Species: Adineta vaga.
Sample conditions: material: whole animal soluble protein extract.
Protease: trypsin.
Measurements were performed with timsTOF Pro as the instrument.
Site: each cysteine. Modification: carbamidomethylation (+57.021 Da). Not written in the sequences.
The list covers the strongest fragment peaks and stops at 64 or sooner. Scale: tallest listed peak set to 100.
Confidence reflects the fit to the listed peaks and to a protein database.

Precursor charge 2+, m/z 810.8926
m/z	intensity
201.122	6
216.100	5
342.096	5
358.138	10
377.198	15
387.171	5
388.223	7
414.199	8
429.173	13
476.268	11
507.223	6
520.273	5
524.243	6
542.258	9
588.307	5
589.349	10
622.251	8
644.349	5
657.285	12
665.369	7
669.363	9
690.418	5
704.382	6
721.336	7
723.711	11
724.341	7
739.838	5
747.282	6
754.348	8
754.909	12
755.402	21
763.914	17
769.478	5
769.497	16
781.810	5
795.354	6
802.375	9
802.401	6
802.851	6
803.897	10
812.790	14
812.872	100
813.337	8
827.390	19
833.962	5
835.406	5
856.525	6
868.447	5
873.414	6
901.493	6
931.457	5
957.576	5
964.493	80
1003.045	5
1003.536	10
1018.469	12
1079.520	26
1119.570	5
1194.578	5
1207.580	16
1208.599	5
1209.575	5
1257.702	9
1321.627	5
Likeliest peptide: EVANQDPYDLVMAR
Estimated confidence: firm, 99%
Molecular formula: C69H109N19O24S | Monoisotopic mass: 1619.7614 Da | Precursor error: +5.7 ppm | Intensity explained: 35% | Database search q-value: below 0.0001 | Order not fixed by the main ion series: E1-A3, P7-Y8, M12-R14
Matched peaks:
201.122 a2
358.138 internal NQD
377.198 y3
414.199 b4
429.173 internal ANQD
476.268 y4
524.243 b5-H2O
542.258 b5
588.307 internal PYDLV
589.349 y5
657.285 b6
704.382 y6
802.375 p-NH3²⁺
964.493 y8
1079.520 y9
1207.580 y10
1321.627 y11